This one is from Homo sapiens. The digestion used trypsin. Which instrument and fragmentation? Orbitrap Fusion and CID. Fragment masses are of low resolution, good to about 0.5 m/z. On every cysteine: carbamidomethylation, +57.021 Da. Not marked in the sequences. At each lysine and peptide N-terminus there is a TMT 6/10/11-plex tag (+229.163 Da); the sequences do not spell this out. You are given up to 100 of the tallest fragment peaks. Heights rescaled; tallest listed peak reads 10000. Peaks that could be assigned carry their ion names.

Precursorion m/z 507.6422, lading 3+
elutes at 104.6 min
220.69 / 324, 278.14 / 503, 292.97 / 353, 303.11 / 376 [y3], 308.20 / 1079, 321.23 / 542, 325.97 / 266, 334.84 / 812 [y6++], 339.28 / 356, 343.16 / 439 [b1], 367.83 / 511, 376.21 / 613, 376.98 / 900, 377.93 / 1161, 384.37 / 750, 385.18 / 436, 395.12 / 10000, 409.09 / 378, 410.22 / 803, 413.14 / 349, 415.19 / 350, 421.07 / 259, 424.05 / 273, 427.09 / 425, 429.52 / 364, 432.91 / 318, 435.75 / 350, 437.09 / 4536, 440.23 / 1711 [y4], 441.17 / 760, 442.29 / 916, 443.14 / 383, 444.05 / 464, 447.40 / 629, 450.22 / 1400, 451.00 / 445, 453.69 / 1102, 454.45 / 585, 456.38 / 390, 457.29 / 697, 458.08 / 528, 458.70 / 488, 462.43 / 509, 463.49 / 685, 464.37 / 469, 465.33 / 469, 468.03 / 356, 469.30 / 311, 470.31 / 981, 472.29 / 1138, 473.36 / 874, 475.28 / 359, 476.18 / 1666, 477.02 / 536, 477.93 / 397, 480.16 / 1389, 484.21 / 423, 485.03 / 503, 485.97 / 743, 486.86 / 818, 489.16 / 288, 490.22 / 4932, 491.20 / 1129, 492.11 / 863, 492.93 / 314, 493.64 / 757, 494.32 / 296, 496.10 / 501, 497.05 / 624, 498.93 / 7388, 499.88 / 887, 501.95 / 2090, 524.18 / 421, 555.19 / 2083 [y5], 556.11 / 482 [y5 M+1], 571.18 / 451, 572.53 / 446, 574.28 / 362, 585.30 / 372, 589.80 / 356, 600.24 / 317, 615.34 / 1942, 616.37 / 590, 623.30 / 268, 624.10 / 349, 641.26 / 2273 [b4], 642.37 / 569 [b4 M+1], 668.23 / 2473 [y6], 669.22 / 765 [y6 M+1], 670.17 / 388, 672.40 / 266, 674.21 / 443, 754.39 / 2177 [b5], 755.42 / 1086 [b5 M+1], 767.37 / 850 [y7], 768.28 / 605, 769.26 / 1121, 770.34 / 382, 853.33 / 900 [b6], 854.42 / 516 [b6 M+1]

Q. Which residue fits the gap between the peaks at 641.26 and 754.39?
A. The spacing comes out at 113.13. That corresponds to leucine or isoleucine (L/I), residue mass 113.08.

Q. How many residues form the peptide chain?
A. Length: 12 residues.

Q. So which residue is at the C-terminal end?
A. Arginine, R.

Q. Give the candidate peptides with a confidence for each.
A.
  LIQGLVLDHGAR (prob. 0.99)

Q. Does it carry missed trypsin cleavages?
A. No site was missed.

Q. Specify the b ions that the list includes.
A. b1, b4, b5 and b6.